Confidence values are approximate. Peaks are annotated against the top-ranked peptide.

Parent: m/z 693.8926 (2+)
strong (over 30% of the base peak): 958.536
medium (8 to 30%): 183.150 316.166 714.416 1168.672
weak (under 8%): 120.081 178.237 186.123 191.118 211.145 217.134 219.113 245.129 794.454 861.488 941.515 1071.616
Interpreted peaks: 714.416 = y6, 861.488 = y7, 958.536 = y8, 1071.616 = y9, 1168.672 = y10, 219.113 = b2, 316.166 = b3, 941.515 = y8-NH3, 191.118 = a2, 183.150 = int PI-CO, 211.145 = int PI, 217.134 = int FP-CO, 245.129 = int FP, 120.081 = Imm-F
Best match: AFPIPFPIETVR [highly likely]
Molecular formula: C68H103N15O16
Theoretical neutral mass: 1385.7707 Da
Mass error: -0.1 ppm
Explained intensity: 96%
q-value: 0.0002
Protein match: Uncharacterized protein LOC113495662 isoform X1 (LOC113495662, A0A7E5VPU9)
Location: 78-89
Organism: Trichoplusia ni
Order not shown by the fragments: A1-F2, P7-R12

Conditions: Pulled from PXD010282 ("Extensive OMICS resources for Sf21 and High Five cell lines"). Species listed for the study: Spodoptera frugiperda and Trichoplusia ni. The sample: strain: High Five; material: cells; extract: tryptic peptides, high pH reversed-phase prefractionated; method: MaxQuant Andromeda peak list, HCD FTMS. enzyme=trypsin. Peaks come from MaxQuant's processed lists, in which most multiply charged fragments are given as 1+.